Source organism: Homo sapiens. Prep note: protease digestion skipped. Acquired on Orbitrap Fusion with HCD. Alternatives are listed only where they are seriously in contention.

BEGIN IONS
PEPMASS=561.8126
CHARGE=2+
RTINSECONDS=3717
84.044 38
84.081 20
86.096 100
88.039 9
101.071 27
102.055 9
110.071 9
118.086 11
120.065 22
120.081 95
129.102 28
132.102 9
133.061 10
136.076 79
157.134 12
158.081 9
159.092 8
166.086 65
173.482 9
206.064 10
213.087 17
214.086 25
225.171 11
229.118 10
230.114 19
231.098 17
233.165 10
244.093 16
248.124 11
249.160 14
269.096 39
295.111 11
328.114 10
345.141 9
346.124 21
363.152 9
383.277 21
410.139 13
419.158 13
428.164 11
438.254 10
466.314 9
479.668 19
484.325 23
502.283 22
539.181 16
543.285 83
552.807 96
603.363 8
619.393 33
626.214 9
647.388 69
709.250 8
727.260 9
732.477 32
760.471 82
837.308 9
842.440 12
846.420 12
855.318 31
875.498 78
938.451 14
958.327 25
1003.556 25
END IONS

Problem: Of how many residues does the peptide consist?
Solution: 9 amino acid residues.

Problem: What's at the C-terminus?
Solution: Residue: threonine (T).

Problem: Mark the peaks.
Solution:
84.044 Imm-Q-NH3
86.096 Imm-L/I
88.039 Imm-D
101.071 Imm-Q
102.055 y1-H2O
120.065 y1
136.076 Imm-Y
229.118 internal-LD
230.114 y2-H2O
231.098 y2-NH3
244.093 internal-DQ
248.124 y2
345.141 y3-H2O
346.124 y3-NH3
363.152 y3
383.277 b3
438.254 b7(2+)
466.314 b4-H2O
484.325 b4
502.283 b8(2+)
552.807 parent-H2O(2+)
619.393 a5
647.388 b5
732.477 a6
760.471 b6
875.498 b7
1003.556 b8

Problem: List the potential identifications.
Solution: RLITYLDQT
Confidence: 99%
Probable co-eluting peptide: FM(ox)DESTQCF, 2+, precursor 562.21. Ions: y1 166.086, y2 269.096, b2 295.111, b3 410.139, b4 539.181, b5 626.214, b6 727.260, b7 855.318, b8 958.327